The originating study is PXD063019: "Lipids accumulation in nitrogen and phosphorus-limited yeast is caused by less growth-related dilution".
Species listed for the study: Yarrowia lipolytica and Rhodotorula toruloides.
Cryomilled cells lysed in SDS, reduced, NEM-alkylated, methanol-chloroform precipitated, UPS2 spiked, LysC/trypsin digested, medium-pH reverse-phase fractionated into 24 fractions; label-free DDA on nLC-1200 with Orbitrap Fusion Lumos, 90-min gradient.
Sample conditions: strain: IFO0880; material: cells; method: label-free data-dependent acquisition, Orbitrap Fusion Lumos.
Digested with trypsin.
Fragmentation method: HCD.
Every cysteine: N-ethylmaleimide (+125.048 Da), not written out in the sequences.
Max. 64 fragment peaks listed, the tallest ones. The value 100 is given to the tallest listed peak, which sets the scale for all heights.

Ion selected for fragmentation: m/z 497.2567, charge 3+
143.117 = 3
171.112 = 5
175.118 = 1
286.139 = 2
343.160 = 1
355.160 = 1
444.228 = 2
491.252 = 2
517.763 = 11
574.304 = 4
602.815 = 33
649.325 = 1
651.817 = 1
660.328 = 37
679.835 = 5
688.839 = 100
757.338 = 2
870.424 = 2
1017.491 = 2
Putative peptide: LGDGLFLNTCRR
Probability: 99%
Next best: n/a
Modified residues: only the fixed ones | Error: -1.7 ppm | Matched intensity: 99% | Backbone bonds with an ion: 8 of 11 | Measured neutral mass: 1488.748 Da | Residues the ladder does not order: L7-N8, T9-R11
Fragment ions: 688.84 [y11++]; 660.33 [y4]; 602.82 [y9++]; 517.76 [y7++]; 679.84 [y11-H2O++]; 171.11 [b2]; 574.30 [y8++]; 143.12 [a2]; 286.14 [b3]; 444.23 [y6++]; 757.34 [y5-NH3]; 1017.49 [y7-NH3]; 870.42 [y6-NH3]; 491.25 [prec-H2O+++]; 649.33 [b11-H2O++]; 343.16 [b4]; 175.12 [y1]; 651.82 [y10-NH3++]